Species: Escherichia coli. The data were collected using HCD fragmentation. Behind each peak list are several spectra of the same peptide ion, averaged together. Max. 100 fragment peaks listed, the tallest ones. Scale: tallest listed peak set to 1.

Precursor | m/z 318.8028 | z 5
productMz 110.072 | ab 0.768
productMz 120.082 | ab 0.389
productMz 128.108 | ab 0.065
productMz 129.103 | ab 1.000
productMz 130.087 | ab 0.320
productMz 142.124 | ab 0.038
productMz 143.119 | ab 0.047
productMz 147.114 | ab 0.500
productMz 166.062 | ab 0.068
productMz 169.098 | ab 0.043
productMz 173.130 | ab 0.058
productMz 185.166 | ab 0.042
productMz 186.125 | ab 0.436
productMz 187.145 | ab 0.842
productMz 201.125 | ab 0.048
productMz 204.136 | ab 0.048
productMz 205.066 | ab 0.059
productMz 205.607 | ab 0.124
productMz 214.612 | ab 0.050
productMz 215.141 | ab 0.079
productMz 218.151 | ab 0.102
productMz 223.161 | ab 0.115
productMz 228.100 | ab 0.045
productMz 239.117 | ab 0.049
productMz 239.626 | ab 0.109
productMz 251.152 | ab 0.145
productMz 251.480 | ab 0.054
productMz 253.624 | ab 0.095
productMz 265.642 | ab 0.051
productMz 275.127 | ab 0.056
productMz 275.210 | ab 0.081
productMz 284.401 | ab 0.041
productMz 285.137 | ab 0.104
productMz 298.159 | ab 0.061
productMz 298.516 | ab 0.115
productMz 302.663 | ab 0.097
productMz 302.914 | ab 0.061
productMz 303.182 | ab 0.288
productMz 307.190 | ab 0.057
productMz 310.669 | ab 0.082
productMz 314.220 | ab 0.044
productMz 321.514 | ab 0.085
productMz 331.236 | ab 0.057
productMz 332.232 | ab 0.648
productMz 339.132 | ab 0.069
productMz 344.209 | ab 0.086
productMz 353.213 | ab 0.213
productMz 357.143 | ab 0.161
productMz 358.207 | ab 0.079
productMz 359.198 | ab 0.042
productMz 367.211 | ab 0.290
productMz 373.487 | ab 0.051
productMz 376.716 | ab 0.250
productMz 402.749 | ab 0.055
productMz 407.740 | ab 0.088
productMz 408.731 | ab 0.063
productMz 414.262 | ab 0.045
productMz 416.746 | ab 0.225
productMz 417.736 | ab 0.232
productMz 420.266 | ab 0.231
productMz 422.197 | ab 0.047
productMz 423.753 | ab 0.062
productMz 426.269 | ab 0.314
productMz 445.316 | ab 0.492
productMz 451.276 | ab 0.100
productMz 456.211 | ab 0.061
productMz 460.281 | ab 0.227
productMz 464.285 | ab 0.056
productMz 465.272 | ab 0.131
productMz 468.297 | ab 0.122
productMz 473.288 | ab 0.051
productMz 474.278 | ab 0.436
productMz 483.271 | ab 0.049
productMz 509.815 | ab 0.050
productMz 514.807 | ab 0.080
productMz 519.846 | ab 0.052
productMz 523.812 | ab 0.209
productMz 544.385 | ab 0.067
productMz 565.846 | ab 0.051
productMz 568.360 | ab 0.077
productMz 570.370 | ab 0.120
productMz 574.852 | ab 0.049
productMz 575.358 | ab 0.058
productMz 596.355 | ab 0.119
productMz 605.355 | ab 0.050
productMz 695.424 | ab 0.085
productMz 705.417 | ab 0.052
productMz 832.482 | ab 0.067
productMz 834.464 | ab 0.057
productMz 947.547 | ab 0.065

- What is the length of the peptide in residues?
  Length: 15 residues.

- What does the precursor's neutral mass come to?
  Neutral mass: 1588.978 Da; formula: (m/z − 1.00728) × 5.

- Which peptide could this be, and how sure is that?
  VTIHTARPGIVIGKK 99%

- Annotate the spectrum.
  147.114 [y1 +K]; 275.210 [y2 +K]; 332.232 [y3 +G]; 445.316 [y4 +I]; 223.161 [y4(2+)]; 544.385 [y5 +V]; 519.846 [y10(2+)]; 570.370 [y11(2+) +T]; 426.269 [y12(3+) +H]; 201.125 [b2 +VT]; 523.812 [b10(2+)]; 420.266 [b12(3+) +VI]; 129.103 [y1-18]; 130.087 [y1-17]; 314.220 [y3-18]; 514.807 [b10-18(2+)]; 173.130 [a2]; 110.072 [immonium H]

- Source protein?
  Small ribosomal subunit protein uS3 (rpsC, P0A7V3), residues 66 to 80.